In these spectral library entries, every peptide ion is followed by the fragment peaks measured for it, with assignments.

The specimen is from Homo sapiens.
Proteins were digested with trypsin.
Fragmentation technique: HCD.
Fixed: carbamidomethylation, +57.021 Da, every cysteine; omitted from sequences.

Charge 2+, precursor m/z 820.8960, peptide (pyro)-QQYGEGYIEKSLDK
(1052.566,999) = y_9
(136.076,885) = imm Y
(403.162,656) = b_3
(460.184,545) = b_4
(701.350,513) = y_12²⁺
(719.398,510) = y_6
(832.480,498) = y_7
(590.353,472) = y_5
(462.256,466) = y_4
(262.140,451) = y_2
(240.099,414) = b_2
(619.820,406) = y_11²⁺
(1238.641,394) = y_11
(350.136,382) = int(YGE)
(646.249,368) = b_6
(812.394,333) = precursor-H2O²⁺ 13C
(147.113,319) = y_1
(783.450,314)
(407.159,294) = int(YGEG)
(995.545,263) = y_8
(129.103,226) = y_1-H2O
(811.886,224) = precursor-H2O²⁺
(809.316,214) = b_7
(526.783,209) = y_9²⁺
(375.164,202) = a_3
(589.229,192) = b_5
(392.229,182)
(1494.664,172) = b_13
(130.086,148) = y_1-NH3
(244.092,143) = int(GEG)
(375.220,138) = y_3
(1181.593,137)
(833.472,133)
(1266.543,132)
(906.450,130)
(1495.631,130)
(784.442,127)
(1054.553,125)
(187.070,117) = int(GE)
(996.534,114)
Posterior probability: 99%

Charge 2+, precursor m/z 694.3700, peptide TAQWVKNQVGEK
(802.445,999) = y_7
(901.510,896) = y_8
(1087.594,759) = y_9
(301.152,675) = b_3
(599.820,637) = y_10-NH3²⁺
(674.349,505) = y_6
(599.325,459) = y_10-H2O²⁺
(333.178,454) = y_3
(487.232,452) = b_4
(608.329,362) = y_10²⁺
(173.093,356) = b_2
(685.861,331) = precursor-NH3²⁺
(147.113,329) = y_1
(129.103,304) = y_1-H2O
(145.098,299) = a_2
(544.301,248) = y_9²⁺
(643.848,176) = y_11²⁺
(432.248,166) = y_4
(586.302,159) = b_5
(459.238,148) = a_4
(656.346,147)
(956.498,134) = b_8
(130.087,126) = y_1-NH3
(685.362,123) = precursor-H2O²⁺
(560.310,116) = y_5
(315.147,112) = int(QW)
(755.414,107)
(785.428,105)
(591.309,101)
(672.864,98)
(672.355,94)
(543.280,91) = y_5-NH3
(884.492,91) = y_8-NH3
(190.120,63)
(1070.567,61) = y_9-NH3
(1056.556,60)
(276.157,56) = y_2
(1198.652,55)
(270.124,54)
(1215.666,51)
Posterior probability: 99%

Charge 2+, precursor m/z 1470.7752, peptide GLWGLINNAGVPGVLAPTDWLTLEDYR
(1845.945,999) = y_16
(1408.682,398) = y_11
(1095.573,367)
(1078.570,325) = b_11-NH3
(338.184,270) = y_2
(1479.707,169) = y_12
(527.300,167) = b_5
(2003.021,151)
(922.482,142) = b_9-NH3
(796.384,141) = y_6
(640.387,136) = b_6
(1592.806,131) = y_13
(499.305,119) = a_5
(2002.049,118) = y_18
(979.501,91) = b_10-NH3
(939.505,89) = b_9
(453.208,84) = y_3
(414.218,84) = b_4
(965.495,82)
(2004.001,80)
(1050.578,78)
(909.474,77) = y_7
(612.389,75) = a_6
(582.256,70) = y_4
(1848.918,69)
(1061.547,66)
(695.344,65) = y_5
(851.443,64) = b_8-NH3
(1077.591,63) = b_11-H2O
(1481.689,60)
(1067.585,59)
(1508.763,57)
(2302.152,55)
(1060.559,54)
(159.093,53) = imm W
(482.276,51)
(175.120,48) = y_1
(996.534,48) = b_10
(2073.054,45) = y_19
(1749.902,42)
Posterior probability: 99%